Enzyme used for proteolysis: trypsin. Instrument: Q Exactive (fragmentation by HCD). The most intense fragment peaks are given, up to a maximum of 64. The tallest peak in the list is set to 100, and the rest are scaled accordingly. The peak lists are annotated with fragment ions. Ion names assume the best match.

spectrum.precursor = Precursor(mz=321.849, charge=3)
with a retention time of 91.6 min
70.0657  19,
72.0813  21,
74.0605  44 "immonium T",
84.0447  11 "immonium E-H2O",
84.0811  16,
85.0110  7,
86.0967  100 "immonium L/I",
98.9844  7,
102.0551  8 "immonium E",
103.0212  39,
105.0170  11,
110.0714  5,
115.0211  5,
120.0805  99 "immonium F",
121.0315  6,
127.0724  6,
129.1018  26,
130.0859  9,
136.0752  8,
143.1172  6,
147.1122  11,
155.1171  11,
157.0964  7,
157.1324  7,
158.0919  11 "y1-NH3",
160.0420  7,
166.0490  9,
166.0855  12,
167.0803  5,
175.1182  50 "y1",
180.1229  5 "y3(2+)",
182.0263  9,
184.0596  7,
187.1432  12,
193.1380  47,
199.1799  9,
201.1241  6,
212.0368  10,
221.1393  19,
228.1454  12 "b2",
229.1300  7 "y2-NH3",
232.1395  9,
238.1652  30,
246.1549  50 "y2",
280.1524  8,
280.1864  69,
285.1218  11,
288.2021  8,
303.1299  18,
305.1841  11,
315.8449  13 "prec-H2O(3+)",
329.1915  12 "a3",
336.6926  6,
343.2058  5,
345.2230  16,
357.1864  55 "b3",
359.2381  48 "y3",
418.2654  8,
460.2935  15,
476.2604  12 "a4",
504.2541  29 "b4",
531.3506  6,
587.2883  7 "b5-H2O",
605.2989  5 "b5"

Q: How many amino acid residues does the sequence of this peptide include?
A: 8 residues in total.

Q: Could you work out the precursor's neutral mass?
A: It is 962.525 Da, since (m/z − 1.00728) × 3 gives that value.

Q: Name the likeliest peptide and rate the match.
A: RAEFTLAR 99%

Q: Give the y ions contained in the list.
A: y1, y2 and y3.

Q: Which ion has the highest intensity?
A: The peak at m/z 86.0967 is assigned to immonium L/I, which represents the immonium ion of leucine or isoleucine.

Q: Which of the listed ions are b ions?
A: b2, b3, b4 and b5.